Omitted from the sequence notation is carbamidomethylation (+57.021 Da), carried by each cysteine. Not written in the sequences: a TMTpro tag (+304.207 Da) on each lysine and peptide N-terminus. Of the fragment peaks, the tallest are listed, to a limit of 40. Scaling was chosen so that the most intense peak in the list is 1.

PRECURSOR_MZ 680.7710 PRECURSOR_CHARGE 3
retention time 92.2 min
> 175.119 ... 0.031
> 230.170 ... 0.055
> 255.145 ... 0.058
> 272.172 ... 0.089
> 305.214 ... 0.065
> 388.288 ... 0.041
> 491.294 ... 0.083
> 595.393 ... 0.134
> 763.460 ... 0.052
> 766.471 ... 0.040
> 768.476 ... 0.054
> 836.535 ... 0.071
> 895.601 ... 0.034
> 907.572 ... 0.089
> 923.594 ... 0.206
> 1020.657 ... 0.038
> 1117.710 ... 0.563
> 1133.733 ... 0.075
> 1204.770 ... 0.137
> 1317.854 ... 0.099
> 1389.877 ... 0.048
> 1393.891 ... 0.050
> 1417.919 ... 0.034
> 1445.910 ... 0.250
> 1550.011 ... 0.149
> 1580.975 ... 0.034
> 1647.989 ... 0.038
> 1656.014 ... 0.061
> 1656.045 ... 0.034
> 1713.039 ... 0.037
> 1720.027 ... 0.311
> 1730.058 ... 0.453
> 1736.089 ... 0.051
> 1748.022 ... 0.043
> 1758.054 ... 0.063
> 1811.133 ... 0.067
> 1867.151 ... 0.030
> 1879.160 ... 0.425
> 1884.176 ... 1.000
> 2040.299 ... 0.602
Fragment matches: y1 (175.119) | y2 (272.172) | y5 (595.393) | y7 (836.535) | y8 (907.572) | y10 (1117.710) | y11 (1550.011) | b1 (491.294) | b2 (923.594) | b3 (1020.657) | b4 (1133.733) | b5 (1204.770) | b6 (1317.854) | b7 (1445.910) | b9 (1656.045) | y2-17 (255.145) | a2 (895.601) | a7 (1417.919) | precursor (2040.299) | whole tag (305.214)
Peptide matches:
1. WKPLALQPLIPR - 0.99
Modified residues: only the fixed ones
Precursor error: +0.3 ppm
Explained intensity: 49%
Backbone bonds with an ion: 10 of 11
Protein match: Connector enhancer of kinase suppressor of ras 2 (Cnksr2, Q9Z1T4)
Protein's organism: Rattus norvegicus
Measured neutral mass: 2039.291 Da

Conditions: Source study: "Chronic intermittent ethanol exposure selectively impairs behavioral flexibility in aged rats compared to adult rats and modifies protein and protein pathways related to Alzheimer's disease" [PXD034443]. Organism: Rattus norvegicus. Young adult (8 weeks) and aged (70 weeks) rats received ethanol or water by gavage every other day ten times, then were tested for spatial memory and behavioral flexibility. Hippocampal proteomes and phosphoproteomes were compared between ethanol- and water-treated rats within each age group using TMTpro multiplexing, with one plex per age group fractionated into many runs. Sample conditions: material: hippocampus; time: young adult (8 weeks old at start); tmt mix: ethanol gavage and water gavage rats; fraction: 9. Protein digestion was performed with trypsin. For these measurements the instrument was Q Exactive HF.